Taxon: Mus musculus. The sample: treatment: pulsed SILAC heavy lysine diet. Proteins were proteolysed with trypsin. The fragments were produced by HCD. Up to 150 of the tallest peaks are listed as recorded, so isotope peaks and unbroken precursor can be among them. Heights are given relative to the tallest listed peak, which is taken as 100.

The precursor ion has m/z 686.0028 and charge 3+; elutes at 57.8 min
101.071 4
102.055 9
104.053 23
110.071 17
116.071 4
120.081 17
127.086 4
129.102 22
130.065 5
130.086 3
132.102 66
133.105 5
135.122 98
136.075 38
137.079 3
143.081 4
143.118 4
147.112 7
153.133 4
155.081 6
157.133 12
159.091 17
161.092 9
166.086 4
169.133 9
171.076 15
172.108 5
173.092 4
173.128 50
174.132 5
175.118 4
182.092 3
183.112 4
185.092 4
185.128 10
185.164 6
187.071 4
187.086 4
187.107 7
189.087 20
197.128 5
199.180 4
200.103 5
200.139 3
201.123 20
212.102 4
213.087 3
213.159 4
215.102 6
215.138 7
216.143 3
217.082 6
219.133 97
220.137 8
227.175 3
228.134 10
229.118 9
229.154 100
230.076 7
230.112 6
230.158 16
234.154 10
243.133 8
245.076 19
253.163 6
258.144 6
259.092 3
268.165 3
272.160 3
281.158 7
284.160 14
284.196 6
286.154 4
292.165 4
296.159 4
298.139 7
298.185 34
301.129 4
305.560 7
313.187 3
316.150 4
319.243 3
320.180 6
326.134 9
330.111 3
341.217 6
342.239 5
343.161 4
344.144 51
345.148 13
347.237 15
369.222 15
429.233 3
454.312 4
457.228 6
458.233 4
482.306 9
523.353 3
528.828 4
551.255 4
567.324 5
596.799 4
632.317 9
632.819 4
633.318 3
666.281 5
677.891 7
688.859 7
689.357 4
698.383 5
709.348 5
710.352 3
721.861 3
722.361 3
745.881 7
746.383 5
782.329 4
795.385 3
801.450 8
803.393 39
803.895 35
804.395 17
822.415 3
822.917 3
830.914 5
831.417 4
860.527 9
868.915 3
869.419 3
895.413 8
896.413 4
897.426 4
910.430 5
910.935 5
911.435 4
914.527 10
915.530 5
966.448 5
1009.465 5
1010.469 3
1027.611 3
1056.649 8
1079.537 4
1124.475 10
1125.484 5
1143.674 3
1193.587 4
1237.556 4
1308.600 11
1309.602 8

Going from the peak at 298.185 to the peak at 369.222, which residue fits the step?
The gap is 71.037, which matches alanine (A), residue mass 71.037.

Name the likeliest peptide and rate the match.
YK(+6)AISEELDHALNDMTSI, very high

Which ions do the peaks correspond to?
219.133 y2; 132.102 y1; 803.393 b14 2+; 136.075 imm. Y; 803.895 b14 2+ isotope; 298.185 b2; 104.053 imm. M; 201.123 y2-H2O; 110.071 imm. H; 804.395 b14 2+ 2nd isotope; 369.222 b3; 632.317 b11 2+; 102.055 imm. E; 482.306 b4; 220.137 y2 isotope; 745.881 b13 2+; 688.859 b12 2+; 281.158 b2-NH3; 320.180 y3; 746.383 b13 2+ isotope; 133.105 y1 isotope; 910.935 b16-H2O 2+ isotope; 698.383 b6; 910.430 b16-H2O 2+; 632.819 b11 2+ isotope; 454.312 a4; 911.435 b16-H2O 2+ 2nd isotope; 689.357 b12 2+ isotope; 596.799 b10 2+; 343.161 LND internal; 868.915 b15 2+; 137.079 imm. Y isotope; 319.243 K(+6)AI internal; 869.419 b15 2+ isotope; 633.318 b11 2+ 2nd isotope; 272.160 AIS internal

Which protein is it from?
Tropomyosin alpha-1 chain (Tpm1, P58771), residues 267 to 284.

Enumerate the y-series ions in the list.
y1, y2 and y3.

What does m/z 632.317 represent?
The peak at m/z 632.317 belongs to b11 2+, i.e. the first 11 residues (YKAISEELDHA), charge 2+.